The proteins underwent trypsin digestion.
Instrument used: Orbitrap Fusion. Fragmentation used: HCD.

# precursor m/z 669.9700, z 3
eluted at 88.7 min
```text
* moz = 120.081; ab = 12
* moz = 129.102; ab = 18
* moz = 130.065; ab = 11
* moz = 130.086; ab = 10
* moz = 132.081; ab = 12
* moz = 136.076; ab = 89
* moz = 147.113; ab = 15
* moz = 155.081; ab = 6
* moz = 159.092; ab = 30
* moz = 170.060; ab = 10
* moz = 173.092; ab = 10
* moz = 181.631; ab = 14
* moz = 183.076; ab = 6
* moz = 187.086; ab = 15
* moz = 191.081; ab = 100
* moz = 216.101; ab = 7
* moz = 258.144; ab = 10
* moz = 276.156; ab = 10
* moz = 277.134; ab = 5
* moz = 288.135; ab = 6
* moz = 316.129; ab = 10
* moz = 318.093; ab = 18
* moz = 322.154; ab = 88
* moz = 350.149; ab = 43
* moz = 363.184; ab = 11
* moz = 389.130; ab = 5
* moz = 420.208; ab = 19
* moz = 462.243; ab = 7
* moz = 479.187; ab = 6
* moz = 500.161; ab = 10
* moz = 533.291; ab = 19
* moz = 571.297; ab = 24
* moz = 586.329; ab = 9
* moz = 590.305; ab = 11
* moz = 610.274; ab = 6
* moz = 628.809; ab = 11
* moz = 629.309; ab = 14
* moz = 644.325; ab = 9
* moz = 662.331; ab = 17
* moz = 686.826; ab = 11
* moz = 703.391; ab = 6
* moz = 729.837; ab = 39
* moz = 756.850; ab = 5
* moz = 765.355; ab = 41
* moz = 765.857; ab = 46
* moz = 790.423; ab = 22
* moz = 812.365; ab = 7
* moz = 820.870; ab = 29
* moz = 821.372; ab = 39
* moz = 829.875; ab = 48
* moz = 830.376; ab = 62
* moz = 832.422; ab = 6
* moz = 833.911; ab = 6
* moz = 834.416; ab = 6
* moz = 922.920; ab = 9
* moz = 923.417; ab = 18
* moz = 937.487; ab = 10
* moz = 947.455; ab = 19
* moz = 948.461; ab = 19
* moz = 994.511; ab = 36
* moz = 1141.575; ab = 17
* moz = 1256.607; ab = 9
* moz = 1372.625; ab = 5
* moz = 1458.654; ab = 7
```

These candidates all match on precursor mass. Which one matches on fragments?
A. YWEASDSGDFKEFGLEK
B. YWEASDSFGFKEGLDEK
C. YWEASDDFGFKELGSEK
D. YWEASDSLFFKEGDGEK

C

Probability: 99%
Assigned peaks:
* 147.11 = y1
* 276.16 = y2
* 363.18 = y3
* 420.21 = y4
* 533.29 = y5
* 662.33 = y6
* 790.42 = y7
* 937.49 = y8
* 994.51 = y9
* 1141.58 = y10
* 571.30 = y10++
* 1256.61 = y11
* 628.81 = y11++
* 1458.65 = y13
* 729.84 = y13++
* 765.36 = y14++
* 829.88 = y15++
* 922.92 = y16++
* 350.15 = b2
* 479.19 = b3
* 129.10 = y1-H2O
* 130.09 = y1-NH3
* 258.14 = y2-H2O
* 130.07 = y2-NH3++
* 173.09 = y3-H2O++
* 644.33 = y6-H2O
* 756.85 = y14-NH3++
* 820.87 = y15-H2O++
* 821.37 = y15-NH3++
* 322.15 = a2
* 288.14 = int(WE-CO)
* 316.13 = int(WE)
* 318.09 = int(SDD)
* 389.13 = int(ASDD)
* 120.08 = imm. F
* 136.08 = imm. Y
* 159.09 = imm. W
* 629.31 = y11++ iso1
* 765.86 = y14++ iso1
* 830.38 = y15++ iso1
* 923.42 = y16++ iso1